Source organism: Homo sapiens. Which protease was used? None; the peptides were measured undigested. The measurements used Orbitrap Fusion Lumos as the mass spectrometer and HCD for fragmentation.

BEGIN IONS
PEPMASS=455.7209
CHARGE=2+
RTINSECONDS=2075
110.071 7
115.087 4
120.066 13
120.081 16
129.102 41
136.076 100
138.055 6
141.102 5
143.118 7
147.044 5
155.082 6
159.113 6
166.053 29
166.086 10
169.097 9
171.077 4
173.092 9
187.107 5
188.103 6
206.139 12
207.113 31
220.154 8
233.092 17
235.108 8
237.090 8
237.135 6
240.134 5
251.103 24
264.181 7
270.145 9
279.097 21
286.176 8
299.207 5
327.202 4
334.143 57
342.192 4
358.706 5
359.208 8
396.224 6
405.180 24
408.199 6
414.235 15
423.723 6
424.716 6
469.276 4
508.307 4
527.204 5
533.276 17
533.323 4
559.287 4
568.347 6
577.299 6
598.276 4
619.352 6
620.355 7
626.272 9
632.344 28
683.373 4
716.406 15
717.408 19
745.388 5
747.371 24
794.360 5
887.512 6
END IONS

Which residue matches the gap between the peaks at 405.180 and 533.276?
That is a gap of 128.096, so it matches lysine (K) (residue mass 128.095).

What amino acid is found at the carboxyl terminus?
M = methionine.

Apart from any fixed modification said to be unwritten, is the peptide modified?
Yes - oxidation on M8.

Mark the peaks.
136.08,immonium Y
141.10,internal AP-CO
166.05,y1
169.10,internal AP
173.09,y2-CH4SO
237.09,y2
240.13,internal APA
251.10,a2
270.15,y3-CH4SO
279.10,b2
299.21,internal VKA
334.14,y3
405.18,y4
414.24,internal DVKA
423.72,parent-CH4SO++
469.28,y5-CH4SO
533.28,y5
559.29,b5-H2O
568.35,y6-CH4SO
577.30,b5
632.34,y6
683.37,y7-CH4SO
745.39,b7
747.37,y7

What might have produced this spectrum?
YDVKAPAM(+15.99) (0.99)

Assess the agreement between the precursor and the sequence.
Using the theoretical m/z of 455.7206, one obtains an error of +0.7 ppm.

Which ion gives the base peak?
m/z 136.076 = immonium Y; the immonium ion of tyrosine.